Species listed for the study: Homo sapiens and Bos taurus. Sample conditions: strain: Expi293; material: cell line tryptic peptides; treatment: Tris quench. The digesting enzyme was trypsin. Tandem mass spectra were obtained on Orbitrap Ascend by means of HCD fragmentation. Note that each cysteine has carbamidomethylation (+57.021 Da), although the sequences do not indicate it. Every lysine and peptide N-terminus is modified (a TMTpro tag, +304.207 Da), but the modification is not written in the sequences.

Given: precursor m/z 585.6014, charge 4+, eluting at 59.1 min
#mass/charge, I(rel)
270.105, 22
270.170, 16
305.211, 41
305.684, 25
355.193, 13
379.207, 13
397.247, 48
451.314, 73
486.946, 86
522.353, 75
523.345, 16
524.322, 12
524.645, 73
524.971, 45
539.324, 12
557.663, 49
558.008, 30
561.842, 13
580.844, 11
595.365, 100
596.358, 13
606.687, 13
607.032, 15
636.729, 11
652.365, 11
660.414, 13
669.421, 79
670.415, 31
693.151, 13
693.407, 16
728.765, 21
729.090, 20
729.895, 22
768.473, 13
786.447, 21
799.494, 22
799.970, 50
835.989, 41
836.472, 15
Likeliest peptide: PHAFKPGDLVFAK
ID confidence: 99%
Formula: C93[13C]21H178N20[15N]6O25; Monoisotopic mass: 2338.3983 Da; Error: -9.3 ppm; Intensity explained: 64%; Precursor neutral mass: 2338.376 Da
Assignments:
internal PGD: 270.105
b2(2+): 270.170
whole tag: 305.211
b3(2+): 305.684
b5(3+): 397.247
y1: 451.314
b8(3+): 486.946
y2: 522.353
b9(3+): 524.645
b2: 539.324
b10(3+): 557.663
b5(2+): 595.365
b11(3+): 606.687
y3: 669.421
b9(2+): 786.447
b10(2+): 835.989